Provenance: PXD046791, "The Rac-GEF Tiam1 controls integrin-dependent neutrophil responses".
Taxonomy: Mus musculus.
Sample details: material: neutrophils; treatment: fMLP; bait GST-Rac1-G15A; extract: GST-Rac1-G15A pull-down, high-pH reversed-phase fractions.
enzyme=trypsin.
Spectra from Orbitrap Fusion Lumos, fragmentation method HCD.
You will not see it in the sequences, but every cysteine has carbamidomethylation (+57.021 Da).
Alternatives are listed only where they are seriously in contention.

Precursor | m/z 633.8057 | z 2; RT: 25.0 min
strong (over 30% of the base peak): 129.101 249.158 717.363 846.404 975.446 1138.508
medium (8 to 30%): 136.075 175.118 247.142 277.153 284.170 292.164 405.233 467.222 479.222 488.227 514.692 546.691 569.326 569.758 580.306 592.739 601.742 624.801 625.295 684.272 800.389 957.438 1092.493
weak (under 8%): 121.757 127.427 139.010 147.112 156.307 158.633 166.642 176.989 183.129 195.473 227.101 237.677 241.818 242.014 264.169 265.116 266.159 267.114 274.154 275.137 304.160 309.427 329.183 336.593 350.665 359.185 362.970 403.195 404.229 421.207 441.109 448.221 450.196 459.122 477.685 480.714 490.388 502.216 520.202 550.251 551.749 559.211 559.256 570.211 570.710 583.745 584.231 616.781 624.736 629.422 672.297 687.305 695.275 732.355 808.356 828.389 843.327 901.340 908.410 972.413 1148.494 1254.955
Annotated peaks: y1 = 175.12; y2 = 304.16; y3 = 467.22; y4 = 580.31; y5 = 717.36; y5++ = 359.19; y6 = 846.40; y7 = 975.45; y7++ = 488.23; y8 = 1138.51; y8++ = 569.76; b2 = 292.16; b3 = 421.21; b4 = 550.25; b5 = 687.31; b6 = 800.39; b8 = 1092.49; y3-NH3 = 450.20; y6-H2O = 828.39; y7-H2O = 957.44; y7-H2O++ = 479.22; b2-H2O = 274.15; b2-NH3 = 275.14; b3-H2O = 403.20; b4-NH3++ = 267.11; a2 = 264.17; parent-H2O++ = 624.80; parent-NH3++ = 625.30; int LY-CO = 249.16; int LY = 277.15; int YEEH = 559.21; imm. Y = 136.08
Best match: KYEEHLYER 99%
PTMs: none
Molecular formula: C57H83N15O18
Matched intensity: 62%
Bonds covered: 8 of 8
Source protein: Glutathione S-transferase class-mu 26 kDa isozyme (P08515)
Species: Schistosoma japonicum
Cleavage: one end was not made by the enzyme